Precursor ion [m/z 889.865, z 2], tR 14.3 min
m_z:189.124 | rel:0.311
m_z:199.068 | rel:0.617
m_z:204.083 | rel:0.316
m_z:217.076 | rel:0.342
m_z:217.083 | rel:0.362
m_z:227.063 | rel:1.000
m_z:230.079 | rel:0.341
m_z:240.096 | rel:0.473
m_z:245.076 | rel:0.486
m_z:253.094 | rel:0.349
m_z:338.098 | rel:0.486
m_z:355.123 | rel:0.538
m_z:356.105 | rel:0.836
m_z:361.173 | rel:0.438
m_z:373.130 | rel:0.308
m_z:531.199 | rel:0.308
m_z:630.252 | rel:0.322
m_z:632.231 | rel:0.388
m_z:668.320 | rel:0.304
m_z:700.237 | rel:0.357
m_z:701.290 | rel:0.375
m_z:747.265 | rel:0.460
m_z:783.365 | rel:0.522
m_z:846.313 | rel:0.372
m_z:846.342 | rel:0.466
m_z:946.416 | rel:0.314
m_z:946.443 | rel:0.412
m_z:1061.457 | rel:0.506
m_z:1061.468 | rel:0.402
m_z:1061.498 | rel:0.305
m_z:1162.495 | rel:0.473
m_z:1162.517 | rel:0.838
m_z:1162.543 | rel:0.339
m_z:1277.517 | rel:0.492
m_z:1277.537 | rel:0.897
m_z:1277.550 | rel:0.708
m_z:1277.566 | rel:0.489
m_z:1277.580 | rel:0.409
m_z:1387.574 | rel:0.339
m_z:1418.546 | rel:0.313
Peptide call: EDEQDTDYDHVADGGL
Conf.: near certain
PTMs: none | Elemental formula: C72H103N19O34 | Calculated monoisotopic mass: 1777.6915 Da | From protein: Protein tyrosine phosphatase receptor type C-associated protein (PTPRCAP, Q14761) | Organism: Homo sapiens | Neutral mass: 1777.715 Da
Explained peaks: 189.124 -> y2, 217.083 -> a2, 227.063 -> b2-H2O, 230.079 -> internal-DGG, 245.076 -> b2, 253.094 -> internal-DH, 355.123 -> internal-DEQ-H2O, 356.105 -> b3-H2O, 361.173 -> y4, 373.130 -> internal-DEQ, 630.252 -> y12-H2O²⁺, 668.320 -> y7, 700.237 -> b6-H2O, 783.365 -> y8, 946.416 -> y9, 1061.457 -> y10, 1162.495 -> y11, 1277.537 -> y12, 1387.574 -> y13-H2O, 1418.546 -> b12

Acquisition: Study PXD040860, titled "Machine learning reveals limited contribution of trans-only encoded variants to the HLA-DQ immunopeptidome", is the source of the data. The sample comes from Homo sapiens. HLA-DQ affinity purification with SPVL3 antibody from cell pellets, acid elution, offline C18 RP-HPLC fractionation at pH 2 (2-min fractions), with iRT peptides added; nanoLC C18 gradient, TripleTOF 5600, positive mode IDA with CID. Sample conditions: run type: fraction series; strain: IHW09060; material: HLA-homozygous B lymphoblastoid cells; medium: RPMI with 15% fetal bovine serum and sodium pyruvate; extract: HLA-DQ-bound peptides (SPVL3 antibody affinity eluate); fraction: RP-HPLC fraction 19. The analysis was done without digesting the sample with a protease. Acquisition instrument: TripleTOF 5600.